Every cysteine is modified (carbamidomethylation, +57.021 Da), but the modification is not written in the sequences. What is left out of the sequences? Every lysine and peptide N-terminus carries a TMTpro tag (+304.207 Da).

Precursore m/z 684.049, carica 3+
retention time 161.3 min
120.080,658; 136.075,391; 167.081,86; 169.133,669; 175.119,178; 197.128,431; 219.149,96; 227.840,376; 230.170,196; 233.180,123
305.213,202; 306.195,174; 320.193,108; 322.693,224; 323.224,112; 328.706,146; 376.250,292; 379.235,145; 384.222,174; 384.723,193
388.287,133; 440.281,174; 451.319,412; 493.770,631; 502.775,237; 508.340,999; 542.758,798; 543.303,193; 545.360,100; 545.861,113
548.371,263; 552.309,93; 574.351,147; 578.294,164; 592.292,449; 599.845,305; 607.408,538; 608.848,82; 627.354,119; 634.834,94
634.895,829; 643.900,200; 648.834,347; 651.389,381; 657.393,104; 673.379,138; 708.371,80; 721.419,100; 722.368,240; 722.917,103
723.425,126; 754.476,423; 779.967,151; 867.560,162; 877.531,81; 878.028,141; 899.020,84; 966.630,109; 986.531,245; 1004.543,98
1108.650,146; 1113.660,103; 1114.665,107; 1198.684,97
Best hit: RNS[Phospho]LGGDVLFVGK (firm)
Mods: phosphorylation on S3
Elemental formula: C76[13C]14H151N20[15N]4O27P
Calculated mass: 2049.1269 Da
Intensity explained: 51%
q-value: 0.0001
Protein: 5'-3' exoribonuclease 2 (XRN2, Q9H0D6)
Protein's organism: Homo sapiens
Observed mass: 2049.125 Da
Interpreted peaks: 120.08 [F immonium], 305.21 [tag ion], 322.69 [b3-H3PO4++], 379.24 [b4-H3PO4++], 451.32 [y1+], 493.77 [b7-H3PO4++], 508.34 [y2+], 542.76 [b7++], 543.30 [b8-H3PO4++], 592.29 [b8++], 599.85 [b9-H3PO4++], 607.41 [y3+], 648.83 [b9++], 651.39 [prec-H3PO4+++], 673.38 [b10-H3PO4++], 722.37 [b10++], 722.92 [b11-H3PO4++], 723.43 [b11-H3PO4++ M+1], 754.48 [y4+], 867.56 [y5+], 966.63 [y6+], 986.53 [b7-H3PO4+], 1198.68 [b9-H3PO4+]

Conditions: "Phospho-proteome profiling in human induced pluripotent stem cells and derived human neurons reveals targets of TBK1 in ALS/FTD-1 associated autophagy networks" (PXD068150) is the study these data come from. The sample material stems from Homo sapiens. Sample details: method: TMTpro 18-plex, Orbitrap HCD MS2. Proteolysis: trypsin. Fragmentation was done with HCD.